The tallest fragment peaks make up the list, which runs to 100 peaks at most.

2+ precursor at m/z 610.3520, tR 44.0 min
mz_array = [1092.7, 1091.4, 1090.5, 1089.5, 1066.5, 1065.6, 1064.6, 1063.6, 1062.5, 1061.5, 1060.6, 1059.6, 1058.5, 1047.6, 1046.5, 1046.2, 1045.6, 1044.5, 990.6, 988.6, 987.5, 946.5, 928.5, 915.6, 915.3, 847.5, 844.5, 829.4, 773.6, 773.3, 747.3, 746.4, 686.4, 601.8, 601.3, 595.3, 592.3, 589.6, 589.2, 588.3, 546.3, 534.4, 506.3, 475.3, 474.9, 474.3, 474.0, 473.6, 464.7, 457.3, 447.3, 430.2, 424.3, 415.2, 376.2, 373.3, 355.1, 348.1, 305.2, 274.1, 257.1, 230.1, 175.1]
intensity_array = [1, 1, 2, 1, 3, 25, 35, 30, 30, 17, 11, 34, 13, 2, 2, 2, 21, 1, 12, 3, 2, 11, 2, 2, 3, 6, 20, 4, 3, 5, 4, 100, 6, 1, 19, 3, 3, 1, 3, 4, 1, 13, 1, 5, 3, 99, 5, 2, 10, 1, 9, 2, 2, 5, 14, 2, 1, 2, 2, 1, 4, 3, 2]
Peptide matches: {"[TMTpro]-AASPDTVVR": 0.99}
Theoretical neutral mass: 1218.6893 Da
Mass error: +0.1 ppm
Intensity explained: 53%
Bonds covered: 7 of 8
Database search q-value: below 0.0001
Protein: Uncharacterized protein (KY5_2359c, A0A291Q7B8)
Observed mass: 1218.689 Da
Residues the ladder does not order: P4-D5
Fragment ions: 257.1 is y2-NH3, 348.1 is a1, 373.3 is y3, 376.2 is b1, 447.3 is b2, 474.3 is y4, 534.4 is b3, 601.3 is parent-H2O^2, 686.4 is y6, 746.4 is b5, 747.3 is b5+i, 773.3 is y7, 829.4 is b6-H2O, 844.5 is y8, 847.5 is b6, 928.5 is b7-H2O, 946.5 is b7, 1045.6 is b8

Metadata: Sample organism: Streptomyces formicae. Conditions of this sample: material: whole-cell biomass; medium: SFM agar; time: 5 days growth. The enzyme used for digestion was trypsin. The spectra come from Orbitrap Eclipse, and fragmentation was by CID. Expect fragment mass errors of up to 0.5 m/z.